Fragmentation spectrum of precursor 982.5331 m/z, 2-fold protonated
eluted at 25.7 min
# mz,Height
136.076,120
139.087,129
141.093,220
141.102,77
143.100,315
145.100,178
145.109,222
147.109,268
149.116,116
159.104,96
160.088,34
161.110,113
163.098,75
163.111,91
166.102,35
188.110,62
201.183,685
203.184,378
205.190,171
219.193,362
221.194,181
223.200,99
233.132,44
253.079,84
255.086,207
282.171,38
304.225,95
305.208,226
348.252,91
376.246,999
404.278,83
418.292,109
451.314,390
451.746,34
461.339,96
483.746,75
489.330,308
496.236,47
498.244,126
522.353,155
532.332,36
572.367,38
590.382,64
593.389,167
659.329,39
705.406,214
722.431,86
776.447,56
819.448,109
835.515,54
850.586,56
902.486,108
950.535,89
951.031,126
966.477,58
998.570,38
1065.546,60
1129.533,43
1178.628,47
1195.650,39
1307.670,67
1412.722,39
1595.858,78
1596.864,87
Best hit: [iTRAQ8plex]-AITDNM[Oxidation]YLEAAK[iTRAQ8plex], 0.99
Mods: an iTRAQ 8-plex tag on the N-terminus, oxidation on M6 and an iTRAQ 8-plex tag on K12; Calculated mass: 1963.0546 Da; Mass error: -1.5 ppm; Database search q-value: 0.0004; Organism: Microcystis aeruginosa; Order not shown by the fragments: none
Identified fragments: 376.246 b1, 451.314 y1, 489.330 b2, 305.208 cleaved tag, 705.406 b4, 593.389 y3, 522.353 y2, 951.031 parent-CH4SO^2 iso1, 136.076 Y immonium, 819.448 b5, 902.486 b6-CH4SO, 461.339 a2, 348.252 a1, 950.535 parent-CH4SO^2, 722.431 y4, 1307.670 b9-CH4SO, 590.382 b3, 1065.546 b7-CH4SO, 966.477 b6, 835.515 y5, 1178.628 b8-CH4SO, 1129.533 b7, 1195.650 y8-CH4SO, 572.367 b3-H2O, 998.570 y6

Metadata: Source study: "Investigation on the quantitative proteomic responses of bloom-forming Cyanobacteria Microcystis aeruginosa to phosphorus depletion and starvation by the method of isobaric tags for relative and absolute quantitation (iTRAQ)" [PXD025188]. Sample origin: Microcystis aeruginosa. Protease: trypsin. Measured on Q Exactive HF (HCD).